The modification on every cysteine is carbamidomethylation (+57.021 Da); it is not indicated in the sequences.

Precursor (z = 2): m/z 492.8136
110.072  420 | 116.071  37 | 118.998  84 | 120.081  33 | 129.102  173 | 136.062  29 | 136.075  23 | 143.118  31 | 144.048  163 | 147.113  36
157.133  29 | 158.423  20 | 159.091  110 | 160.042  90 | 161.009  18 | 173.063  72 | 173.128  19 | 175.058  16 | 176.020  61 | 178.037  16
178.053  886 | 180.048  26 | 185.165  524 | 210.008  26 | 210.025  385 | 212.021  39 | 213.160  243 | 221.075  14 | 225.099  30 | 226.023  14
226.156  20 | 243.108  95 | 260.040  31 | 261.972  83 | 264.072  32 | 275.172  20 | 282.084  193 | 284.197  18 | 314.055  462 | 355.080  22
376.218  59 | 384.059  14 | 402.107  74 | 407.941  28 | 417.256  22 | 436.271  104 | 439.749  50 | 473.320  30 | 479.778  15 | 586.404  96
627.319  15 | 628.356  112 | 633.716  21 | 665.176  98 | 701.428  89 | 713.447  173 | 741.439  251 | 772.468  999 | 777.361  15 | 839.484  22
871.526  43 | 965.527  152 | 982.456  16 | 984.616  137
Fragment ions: 129.102: y1-18 | 147.113: y1 | 185.165: a2 | 213.160: b2 | 284.197: b3 | 436.271: y8^2+ | 473.320: y4 | 586.404: y5 | 701.428: y6 | 772.468: y7 | 984.616: p
Suggested sequence: LVADLIRGK - 99%
Mods: none; Error: -0.1 ppm; Bonds covered: 6 of 8; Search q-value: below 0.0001; Protein's organism: Escherichia coli; Measured neutral mass: 983.613 Da

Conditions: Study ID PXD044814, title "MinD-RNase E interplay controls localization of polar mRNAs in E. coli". The sample was sourced from Escherichia coli. Protein digestion was performed with trypsin. The instrument in this experiment was Q Exactive Plus. Fragment m/z values are singly charged equivalents where a charge could be assigned, and as recorded otherwise.